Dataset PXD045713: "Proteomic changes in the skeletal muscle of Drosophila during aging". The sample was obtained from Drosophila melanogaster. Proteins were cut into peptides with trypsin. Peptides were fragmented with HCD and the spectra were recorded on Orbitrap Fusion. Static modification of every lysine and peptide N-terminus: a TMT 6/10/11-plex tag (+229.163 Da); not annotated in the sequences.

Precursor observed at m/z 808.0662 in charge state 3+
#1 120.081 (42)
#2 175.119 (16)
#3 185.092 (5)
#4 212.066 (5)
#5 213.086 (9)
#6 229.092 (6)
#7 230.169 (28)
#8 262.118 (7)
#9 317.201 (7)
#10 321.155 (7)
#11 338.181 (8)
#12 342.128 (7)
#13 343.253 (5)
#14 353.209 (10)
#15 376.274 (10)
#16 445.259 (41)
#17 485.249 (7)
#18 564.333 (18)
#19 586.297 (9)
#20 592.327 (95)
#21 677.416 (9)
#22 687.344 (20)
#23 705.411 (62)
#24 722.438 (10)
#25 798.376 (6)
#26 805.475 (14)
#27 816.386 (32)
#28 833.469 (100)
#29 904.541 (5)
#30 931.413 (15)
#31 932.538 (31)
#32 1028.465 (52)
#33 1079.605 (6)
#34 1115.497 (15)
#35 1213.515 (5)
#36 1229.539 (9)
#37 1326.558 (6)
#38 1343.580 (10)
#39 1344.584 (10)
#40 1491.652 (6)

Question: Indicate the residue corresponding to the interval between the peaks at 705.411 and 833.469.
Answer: The difference is 128.058, which corresponds to glutamine (Q), residue mass 128.059.

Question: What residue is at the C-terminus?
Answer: Arginine, R.

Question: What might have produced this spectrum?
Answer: SQFLQVFNNSPDETTFYR (prob. 0.99)

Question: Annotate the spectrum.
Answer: Imm-F (120.081), y1 (175.119), SP internal (185.092), PD internal (213.086), NN internal (229.092), intact tag (230.169), FN internal (262.118), b1 (317.201), y2-NH3 (321.155), y2 (338.181), PDE internal (342.128), b2 (445.259), y3 (485.249), a3 (564.333), y4 (586.297), b3 (592.327), a4 (677.416), y5 (687.344), b4 (705.411), y6-H2O (798.376), a5 (805.475), y6 (816.386), b5 (833.469), a6 (904.541), y7 (931.413), b6 (932.538), y8 (1028.465), b7 (1079.605), y9 (1115.497), y10 (1229.539), y11-NH3 (1326.558), y11 (1343.580), y11 iso1 (1344.584)

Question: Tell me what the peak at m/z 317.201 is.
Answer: At m/z 317.201: b1, corresponding to the first residue (S), charge 1+.

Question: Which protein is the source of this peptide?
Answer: Protein transport protein SEC23 (Sec23, A0A0B4K5Z8), residues 595 to 612.

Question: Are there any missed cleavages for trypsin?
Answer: No, none.